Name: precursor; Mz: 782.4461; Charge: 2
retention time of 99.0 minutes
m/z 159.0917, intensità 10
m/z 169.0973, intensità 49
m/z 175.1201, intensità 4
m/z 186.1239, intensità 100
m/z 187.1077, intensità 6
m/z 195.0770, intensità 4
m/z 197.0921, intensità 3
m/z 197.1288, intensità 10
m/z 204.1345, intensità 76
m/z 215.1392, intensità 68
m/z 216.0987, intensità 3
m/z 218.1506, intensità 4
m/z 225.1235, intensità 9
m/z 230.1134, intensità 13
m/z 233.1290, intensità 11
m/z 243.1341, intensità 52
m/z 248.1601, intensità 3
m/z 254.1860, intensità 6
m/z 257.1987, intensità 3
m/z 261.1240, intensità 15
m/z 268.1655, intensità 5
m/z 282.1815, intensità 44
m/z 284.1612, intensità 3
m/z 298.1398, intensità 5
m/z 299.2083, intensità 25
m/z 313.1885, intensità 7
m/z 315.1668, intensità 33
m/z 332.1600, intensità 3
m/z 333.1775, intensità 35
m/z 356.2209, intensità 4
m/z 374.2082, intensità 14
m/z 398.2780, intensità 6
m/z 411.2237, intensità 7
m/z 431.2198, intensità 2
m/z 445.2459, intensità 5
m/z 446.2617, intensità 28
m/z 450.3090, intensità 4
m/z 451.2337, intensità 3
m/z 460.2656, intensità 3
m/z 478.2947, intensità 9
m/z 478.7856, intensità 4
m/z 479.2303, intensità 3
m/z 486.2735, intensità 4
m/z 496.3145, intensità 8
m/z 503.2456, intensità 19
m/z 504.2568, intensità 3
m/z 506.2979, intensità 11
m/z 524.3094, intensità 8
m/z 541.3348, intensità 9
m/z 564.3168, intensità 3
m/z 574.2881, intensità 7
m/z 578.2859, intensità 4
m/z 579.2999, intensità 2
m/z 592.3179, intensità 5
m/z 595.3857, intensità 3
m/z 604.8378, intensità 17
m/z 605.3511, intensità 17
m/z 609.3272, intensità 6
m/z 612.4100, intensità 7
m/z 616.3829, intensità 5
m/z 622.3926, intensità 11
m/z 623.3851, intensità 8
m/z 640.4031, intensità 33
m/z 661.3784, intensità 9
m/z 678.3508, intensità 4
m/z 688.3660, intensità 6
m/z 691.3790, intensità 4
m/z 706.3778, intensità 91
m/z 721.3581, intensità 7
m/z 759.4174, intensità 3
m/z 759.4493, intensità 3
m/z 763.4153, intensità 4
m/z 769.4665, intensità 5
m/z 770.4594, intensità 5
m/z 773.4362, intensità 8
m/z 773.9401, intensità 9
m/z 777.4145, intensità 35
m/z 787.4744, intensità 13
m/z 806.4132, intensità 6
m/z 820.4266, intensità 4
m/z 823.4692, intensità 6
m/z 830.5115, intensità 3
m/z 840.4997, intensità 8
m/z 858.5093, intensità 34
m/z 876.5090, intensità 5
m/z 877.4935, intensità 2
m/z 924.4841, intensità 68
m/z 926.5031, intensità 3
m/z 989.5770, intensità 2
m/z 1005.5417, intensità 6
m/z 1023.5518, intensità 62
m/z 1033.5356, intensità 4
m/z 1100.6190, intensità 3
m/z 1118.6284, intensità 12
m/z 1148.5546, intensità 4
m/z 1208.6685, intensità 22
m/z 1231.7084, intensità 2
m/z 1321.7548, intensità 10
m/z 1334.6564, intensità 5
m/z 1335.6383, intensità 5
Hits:
1. EILK[Carbamidomethyl]VFAPYLEGK (confidence 0.90)
Theoretical neutral mass: 1562.8708 Da; Error: +4.4 ppm; Bond coverage: 10 of 12; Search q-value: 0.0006; Neutral mass: 1562.878 Da
Annotated peaks: [(169.10, "int AP"), (186.12, "y2-H2O"), (187.11, "y2-NH3"), (204.13, "y2"), (215.14, "a2"), (225.12, "b2-H2O"), (233.13, "int PY-CO"), (243.13, "b2"), (261.12, "int PY"), (299.21, "int LK[Carbamidomethyl]"), (315.17, "y3-H2O"), (332.16, "int APY"), (333.18, "y3"), (356.22, "b3"), (374.21, "int PYL"), (398.28, "int LK[Carbamidomethyl]V"), (445.25, "int APYL"), (446.26, "y4"), (479.23, "int FAPY"), (524.31, "b4-NH3"), (541.33, "b4"), (604.84, "y10^2"), (609.33, "y5"), (612.41, "a5"), (622.39, "b5-H2O"), (640.40, "b5"), (661.38, "y11^2"), (688.37, "y6-H2O"), (706.38, "y6"), (769.47, "b6-H2O"), (773.44, "prec-H2O^2"), (773.94, "prec-H2O^2+i"), (777.41, "y7"), (787.47, "b6"), (830.51, "a7"), (840.50, "b7-H2O"), (858.51, "b7"), (924.48, "y8"), (1005.54, "y9-H2O"), (1023.55, "y9"), (1100.62, "b9-H2O"), (1118.63, "b9"), (1208.67, "y10"), (1231.71, "b10"), (1321.75, "y11")]

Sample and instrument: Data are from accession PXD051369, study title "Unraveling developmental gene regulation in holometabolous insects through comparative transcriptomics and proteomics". The specimen is from Bombyx mori. Sample details: material: whole animal; time: egg, freshly laid (white); stage: egg. Digested with trypsin. Instrument: Orbitrap Exploris 480 (fragmentation by HCD).